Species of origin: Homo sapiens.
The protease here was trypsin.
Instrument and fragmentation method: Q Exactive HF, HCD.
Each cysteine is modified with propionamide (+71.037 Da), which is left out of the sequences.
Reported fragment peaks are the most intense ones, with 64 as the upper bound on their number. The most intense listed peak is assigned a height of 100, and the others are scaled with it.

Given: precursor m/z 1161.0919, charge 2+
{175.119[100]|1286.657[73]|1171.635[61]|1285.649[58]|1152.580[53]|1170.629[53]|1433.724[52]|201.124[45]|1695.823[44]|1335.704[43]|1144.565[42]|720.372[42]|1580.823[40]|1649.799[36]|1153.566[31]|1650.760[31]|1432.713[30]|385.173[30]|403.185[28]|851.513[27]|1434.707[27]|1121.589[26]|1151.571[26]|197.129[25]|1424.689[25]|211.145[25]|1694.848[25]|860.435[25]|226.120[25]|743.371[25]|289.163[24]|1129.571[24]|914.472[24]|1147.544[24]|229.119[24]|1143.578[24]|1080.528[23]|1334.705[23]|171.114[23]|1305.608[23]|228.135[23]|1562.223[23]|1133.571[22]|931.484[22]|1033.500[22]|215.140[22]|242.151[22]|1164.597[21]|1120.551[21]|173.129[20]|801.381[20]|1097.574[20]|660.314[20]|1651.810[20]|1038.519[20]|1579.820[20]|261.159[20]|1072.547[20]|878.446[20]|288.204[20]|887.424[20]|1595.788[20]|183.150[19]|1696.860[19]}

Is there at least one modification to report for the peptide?
Modified: yes (deamidation on N11).

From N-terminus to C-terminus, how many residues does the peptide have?
Peptide length = 21 residues.

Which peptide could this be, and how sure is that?
AVGGTLQDFFN[Deamidated]GFDALLEHIR, probability 0.99

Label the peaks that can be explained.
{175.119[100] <y(1)>|1286.657[73] <y(11) isotope>|1171.635[61] <y(10) isotope>|1285.649[58] <y(11)>|1152.580[53] <prec-NH3 2+>|1170.629[53] <y(10)>|1433.724[52] <y(12) isotope>|201.124[45] <n/a>|1695.823[44] <n/a>|1335.704[43] <n/a>|1144.565[42] <n/a>|720.372[42] <n/a>|1580.823[40] <n/a>|1649.799[36] <n/a>|1153.566[31] <n/a>|1650.760[31] <n/a>|1432.713[30] <y(12)>|385.173[30] <n/a>|403.185[28] <n/a>|851.513[27] <y(7)>|1434.707[27] <n/a>|1121.589[26] <n/a>|1151.571[26] <n/a>|197.129[25] <n/a>|1424.689[25] <n/a>|211.145[25] <n/a>|1694.848[25] <n/a>|860.435[25] <n/a>|226.120[25] <n/a>|743.371[25] <n/a>|289.163[24] <n/a>|1129.571[24] <n/a>|914.472[24] <n/a>|1147.544[24] <n/a>|229.119[24] <n/a>|1143.578[24] <n/a>|1080.528[23] <n/a>|1334.705[23] <n/a>|171.114[23] <b(2)>|1305.608[23] <n/a>|228.135[23] <b(3)>|1562.223[23] <n/a>|1133.571[22] <n/a>|931.484[22] <n/a>|1033.500[22] <n/a>|215.140[22] <n/a>|242.151[22] <n/a>|1164.597[21] <n/a>|1120.551[21] <n/a>|173.129[20] <n/a>|801.381[20] <n/a>|1097.574[20] <n/a>|660.314[20] <n/a>|1651.810[20] <n/a>|1038.519[20] <y(18)-H2O 2+>|1579.820[20] <n/a>|261.159[20] <n/a>|1072.547[20] <n/a>|878.446[20] <n/a>|288.204[20] <y(2)>|887.424[20] <n/a>|1595.788[20] <n/a>|183.150[19] <n/a>|1696.860[19] <n/a>}

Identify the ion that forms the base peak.
That's y(1) at m/z 175.119, in other words the last residue (R), charge 1+.

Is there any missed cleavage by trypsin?
It has none.

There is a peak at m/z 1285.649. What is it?
You are looking at y(11) at m/z 1285.649, which corresponds to the last 11 residues (NGFDALLEHIR), charge 1+.

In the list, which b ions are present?
b2 and b3.